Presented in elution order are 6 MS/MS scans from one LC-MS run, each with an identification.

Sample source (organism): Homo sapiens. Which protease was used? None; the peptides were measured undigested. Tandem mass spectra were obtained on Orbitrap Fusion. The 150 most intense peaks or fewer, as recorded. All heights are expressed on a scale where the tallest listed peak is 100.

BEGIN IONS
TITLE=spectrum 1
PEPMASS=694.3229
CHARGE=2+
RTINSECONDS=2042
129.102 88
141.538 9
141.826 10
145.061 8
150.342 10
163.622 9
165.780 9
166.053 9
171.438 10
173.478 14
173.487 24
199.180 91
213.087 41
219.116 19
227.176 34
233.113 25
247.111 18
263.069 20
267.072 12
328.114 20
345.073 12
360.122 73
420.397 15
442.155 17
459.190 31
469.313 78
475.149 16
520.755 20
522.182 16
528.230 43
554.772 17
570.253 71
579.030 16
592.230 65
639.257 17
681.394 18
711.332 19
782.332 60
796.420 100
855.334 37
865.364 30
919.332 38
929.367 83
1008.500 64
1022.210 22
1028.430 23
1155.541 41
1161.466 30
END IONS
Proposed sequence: ILKNPDDPDM[+15.9949]VD 0.99
Intensity explained: 53%
Protein match: Filaggrin (FLG, P20930)
Interpreted peaks:
y2+: 233.113
y5+: 592.230
y8+: 919.332
y10+: 1161.466
b2+: 227.176
b4+: 469.313
b6+: 681.394
b7+: 796.420
b9+: 1008.500
b10+: 1155.541
y5-CH4SO+: 528.230
y8-CH4SO+: 855.334
a2+: 199.180
int. PDD: 328.114
int. PDM[+15.9949]: 360.122
int. NPDD: 442.155
int. PDM[+15.9949]V: 459.190
int. DPDM[+15.9949]: 475.149

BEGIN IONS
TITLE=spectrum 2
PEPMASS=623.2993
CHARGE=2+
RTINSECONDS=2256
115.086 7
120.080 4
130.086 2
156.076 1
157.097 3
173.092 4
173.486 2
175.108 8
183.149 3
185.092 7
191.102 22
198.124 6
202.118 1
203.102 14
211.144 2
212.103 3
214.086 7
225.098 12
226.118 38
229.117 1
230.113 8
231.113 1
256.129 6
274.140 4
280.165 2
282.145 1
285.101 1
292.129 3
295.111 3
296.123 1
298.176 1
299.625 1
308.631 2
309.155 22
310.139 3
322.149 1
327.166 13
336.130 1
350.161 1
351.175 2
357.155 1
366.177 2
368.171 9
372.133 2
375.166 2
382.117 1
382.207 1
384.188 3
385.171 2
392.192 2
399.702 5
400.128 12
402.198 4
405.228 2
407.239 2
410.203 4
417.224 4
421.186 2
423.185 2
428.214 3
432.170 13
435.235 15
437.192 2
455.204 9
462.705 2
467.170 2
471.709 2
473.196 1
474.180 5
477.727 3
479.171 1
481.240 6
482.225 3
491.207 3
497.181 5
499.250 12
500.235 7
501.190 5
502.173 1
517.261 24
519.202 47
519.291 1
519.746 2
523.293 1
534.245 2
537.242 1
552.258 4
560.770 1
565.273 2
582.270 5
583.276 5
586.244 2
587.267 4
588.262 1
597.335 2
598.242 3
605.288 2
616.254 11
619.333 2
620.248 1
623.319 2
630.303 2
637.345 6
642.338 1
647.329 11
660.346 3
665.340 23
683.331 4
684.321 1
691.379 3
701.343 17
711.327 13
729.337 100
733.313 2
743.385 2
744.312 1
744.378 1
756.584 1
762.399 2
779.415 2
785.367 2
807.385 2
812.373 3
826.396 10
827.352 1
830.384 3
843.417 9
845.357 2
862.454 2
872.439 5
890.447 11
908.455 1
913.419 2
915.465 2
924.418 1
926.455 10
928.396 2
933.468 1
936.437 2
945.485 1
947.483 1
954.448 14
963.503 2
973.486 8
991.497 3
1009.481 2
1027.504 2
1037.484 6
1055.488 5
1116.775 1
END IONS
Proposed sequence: FM[+15.9949]HSPLPQTTA 0.99
Intensity explained: 70%
Protein match: ADAMTS-like protein 3 (ADAMTSL3, P82987)
Interpreted peaks:
y2+: 191.102
y5+: 517.261
b2+: 295.111
b3+: 432.170
b4+: 519.202
b5+: 616.254
b5++: 308.631
b6+: 729.337
b7+: 826.396
b8+: 954.448
b8++: 477.727
b9+: 1055.488
y2-H2O+: 173.092
y3-H2O+: 274.140
y4-H2O+: 402.198
y5-H2O+: 499.250
y5-NH3+: 500.235
b2-CH4SO+: 231.113
b3-CH4SO+: 368.171
b4-CH4SO+: 455.204
b4-H2O+: 501.190
b5-CH4SO+: 552.258
b5-H2O+: 598.242
b5-H2O++: 299.625
b6-CH4SO+: 665.340
b6-H2O+: 711.327
b7-CH4SO+: 762.399
b8-CH4SO+: 890.447
b8-H2O+: 936.437
b9-CH4SO+: 991.497
b9-H2O+: 1037.484
a4+: 491.207
a5+: 588.262
a6+: 701.343
a8+: 926.455
a9+: 1027.504
int. SP-CO: 157.097
int. TT-CO: 175.108
int. PL-CO: 183.149
int. SP: 185.092
int. PQ-CO: 198.124
int. QT-CO: 202.118
int. TT: 203.102
int. PL: 211.144
int. QT-H2O: 212.103
int. HS: 225.098
int. PQ: 226.118
int. QT: 230.113
int. SPL-H2O: 280.165
int. M[+15.9949]H: 285.101
int. SPL: 298.176
int. PQT-H2O: 309.155
int. HSP: 322.149
int. PQT: 327.166
int. M[+15.9949]HS: 372.133
int. PQTT: 428.214
int. HSPL: 435.235
imm. F: 120.080

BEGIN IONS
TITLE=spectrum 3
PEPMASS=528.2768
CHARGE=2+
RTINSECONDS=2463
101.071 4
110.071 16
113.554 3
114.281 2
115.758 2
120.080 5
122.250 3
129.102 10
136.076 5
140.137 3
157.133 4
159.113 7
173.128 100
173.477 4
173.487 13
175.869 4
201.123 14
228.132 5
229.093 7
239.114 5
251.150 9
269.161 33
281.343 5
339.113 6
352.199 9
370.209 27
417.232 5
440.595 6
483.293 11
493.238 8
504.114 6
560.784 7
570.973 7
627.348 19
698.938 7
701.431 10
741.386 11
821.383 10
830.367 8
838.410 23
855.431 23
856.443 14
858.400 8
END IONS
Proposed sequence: SLNNGSITHL 0.99
Intensity explained: 66%
Protein match: Serine/threonine-protein phosphatase PGAM5, mitochondrial (PGAM5, Q96HS1)
Interpreted peaks:
y2+: 269.161
y3+: 370.209
y4+: 483.293
y6+: 627.348
y7+: 741.386
y8+: 855.431
b2+: 201.123
y2-H2O+: 251.150
y3-H2O+: 352.199
y8-NH3+: 838.410
a2+: 173.128
int. LN: 228.132
int. NN: 229.093
int. TH: 239.114
imm. H: 110.071
y8+ isotope: 856.443

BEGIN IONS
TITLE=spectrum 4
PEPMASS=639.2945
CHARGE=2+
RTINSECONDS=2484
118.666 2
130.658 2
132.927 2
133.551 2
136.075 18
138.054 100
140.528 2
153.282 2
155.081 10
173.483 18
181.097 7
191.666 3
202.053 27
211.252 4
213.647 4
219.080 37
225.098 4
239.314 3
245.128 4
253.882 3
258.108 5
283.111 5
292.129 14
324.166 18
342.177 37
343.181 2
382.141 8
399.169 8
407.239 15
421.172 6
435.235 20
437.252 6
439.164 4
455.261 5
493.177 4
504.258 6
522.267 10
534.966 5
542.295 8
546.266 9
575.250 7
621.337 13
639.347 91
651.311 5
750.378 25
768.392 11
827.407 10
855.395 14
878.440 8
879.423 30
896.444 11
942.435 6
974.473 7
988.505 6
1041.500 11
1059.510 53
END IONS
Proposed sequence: AM[+15.9949]YQEPSLHSV 0.99
Intensity explained: 51%
Protein match: Fibroblast growth factor 11 (FGF11, Q92914)
Interpreted peaks:
y3+: 342.177
y4+: 455.261
y5+: 542.295
y7+: 768.392
y8+: 896.444
y9+: 1059.510
b2+: 219.080
b3+: 382.141
y3-H2O+: 324.166
y4-H2O+: 437.252
y6-H2O+: 621.337
y7-H2O+: 750.378
y8-H2O+: 878.440
y8-NH3+: 879.423
y9-H2O+: 1041.500
b2-CH4SO+: 155.081
b4-NH3+: 493.177
b5-CH4SO+: 575.250
int. HS: 225.098
int. QE: 258.108
int. YQ: 292.129
int. YQE: 421.172
int. PSLH: 435.235
int. M[+15.9949]YQ: 439.164
int. PSLHS: 522.267
imm. Y: 136.075
y3+ isotope: 343.181

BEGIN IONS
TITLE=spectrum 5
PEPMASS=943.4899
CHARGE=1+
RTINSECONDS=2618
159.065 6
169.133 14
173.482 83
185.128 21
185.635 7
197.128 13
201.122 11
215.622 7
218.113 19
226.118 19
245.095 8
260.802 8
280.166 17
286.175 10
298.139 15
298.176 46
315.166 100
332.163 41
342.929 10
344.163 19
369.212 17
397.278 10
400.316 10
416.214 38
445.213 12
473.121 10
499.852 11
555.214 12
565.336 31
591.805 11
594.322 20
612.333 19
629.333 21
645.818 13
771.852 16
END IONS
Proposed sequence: ALM[+15.9949]PVTPQA 0.99
Intensity explained: 55%
Protein match: Serine/threonine-protein kinase D3 (PRKD3, O94806)
Interpreted peaks:
y2+: 218.113
y3+: 315.166
y4+: 416.214
y6+: 612.333
b2+: 185.128
b3+: 332.163
b6+: 629.333
y6-H2O+: 594.322
b6-CH4SO+: 565.336
int. PVT-H2O: 280.166
int. PVT: 298.176
int. M[+15.9949]PV: 344.163
int. M[+15.9949]PVT: 445.213

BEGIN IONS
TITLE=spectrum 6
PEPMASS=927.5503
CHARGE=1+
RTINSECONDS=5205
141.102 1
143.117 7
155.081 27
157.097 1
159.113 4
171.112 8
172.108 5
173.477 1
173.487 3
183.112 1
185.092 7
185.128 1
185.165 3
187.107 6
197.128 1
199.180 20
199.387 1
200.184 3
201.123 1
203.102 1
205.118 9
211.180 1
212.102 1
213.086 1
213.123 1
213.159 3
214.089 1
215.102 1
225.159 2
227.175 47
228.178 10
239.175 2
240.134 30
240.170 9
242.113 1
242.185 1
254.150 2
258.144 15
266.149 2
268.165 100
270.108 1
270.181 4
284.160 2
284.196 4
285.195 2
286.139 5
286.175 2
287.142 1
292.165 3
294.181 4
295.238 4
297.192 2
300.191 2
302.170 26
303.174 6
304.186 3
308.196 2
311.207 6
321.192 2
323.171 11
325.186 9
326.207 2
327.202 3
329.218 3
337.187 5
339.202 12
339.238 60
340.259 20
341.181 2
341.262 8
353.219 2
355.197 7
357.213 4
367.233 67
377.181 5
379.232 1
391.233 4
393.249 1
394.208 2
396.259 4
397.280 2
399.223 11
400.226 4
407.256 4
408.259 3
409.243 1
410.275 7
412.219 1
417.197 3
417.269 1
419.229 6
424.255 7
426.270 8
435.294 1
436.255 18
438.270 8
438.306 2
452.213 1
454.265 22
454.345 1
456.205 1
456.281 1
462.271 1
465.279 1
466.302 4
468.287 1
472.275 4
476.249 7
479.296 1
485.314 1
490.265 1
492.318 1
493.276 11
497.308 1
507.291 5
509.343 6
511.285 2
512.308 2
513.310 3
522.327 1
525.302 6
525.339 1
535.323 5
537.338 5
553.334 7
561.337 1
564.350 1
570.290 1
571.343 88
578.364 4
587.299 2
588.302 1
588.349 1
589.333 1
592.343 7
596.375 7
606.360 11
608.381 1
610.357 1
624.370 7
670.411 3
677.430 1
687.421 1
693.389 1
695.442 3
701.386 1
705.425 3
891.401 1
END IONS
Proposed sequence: GLSVPGLVSV 0.99
Intensity explained: 43%
Protein match: Proline-, glutamic acid- and leucine-rich protein 1 (PELP1, Q8IZL8)
Interpreted peaks:
y2+: 205.118
y3+: 304.186
y4+: 417.269
y6+: 571.343
y7+: 670.411
b2+: 171.112
b3+: 258.144
b4+: 357.213
b5+: 454.265
b6+: 511.285
b7+: 624.370
y2-H2O+: 187.107
y3-H2O+: 286.175
y5-H2O+: 456.281
y6-H2O+: 553.334
b5-H2O+: 436.255
b6-H2O+: 493.276
b7-H2O+: 606.360
b8-H2O+: 705.425
a2+: 143.117
a4+: 329.218
a5+: 426.270
a7+: 596.375
int. VPG: 254.150
int. SVP-H2O: 266.149
int. PGL: 268.165
int. GLV: 270.181
int. SVP: 284.160
int. LSV: 300.191
int. SVPG: 341.181
int. VPGL: 367.233